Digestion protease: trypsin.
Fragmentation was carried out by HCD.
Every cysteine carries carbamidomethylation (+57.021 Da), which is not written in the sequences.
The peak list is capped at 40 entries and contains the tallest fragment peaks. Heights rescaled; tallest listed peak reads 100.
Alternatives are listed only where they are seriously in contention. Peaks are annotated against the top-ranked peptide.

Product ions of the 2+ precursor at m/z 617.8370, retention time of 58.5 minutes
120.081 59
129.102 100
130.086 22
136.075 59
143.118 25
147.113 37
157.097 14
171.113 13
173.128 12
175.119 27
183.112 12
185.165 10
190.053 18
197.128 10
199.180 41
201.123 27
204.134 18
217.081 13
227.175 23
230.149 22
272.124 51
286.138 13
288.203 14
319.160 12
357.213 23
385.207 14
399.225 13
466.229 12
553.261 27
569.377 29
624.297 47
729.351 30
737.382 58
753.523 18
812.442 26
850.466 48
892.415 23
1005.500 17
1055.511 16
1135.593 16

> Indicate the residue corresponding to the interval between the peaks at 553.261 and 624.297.
The observed gap, 71.036, agrees with the residue mass of alanine (A), 71.037.

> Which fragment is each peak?
120.081 Imm-F; 129.102 a2; 130.086 y1-NH3; 147.113 y1; 157.097 b2; 199.180 IL-CO internal; 204.134 y2; 227.175 IL internal; 272.124 b3; 286.138 GDI internal; 319.160 y3; 357.213 a4; 385.207 b4; 399.225 GDIL internal; 466.229 y4; 553.261 y5; 624.297 y6; 737.382 y7; 850.466 y8; 1135.593 y11

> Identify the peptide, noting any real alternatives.
1. VGDILLASFDGK | near certain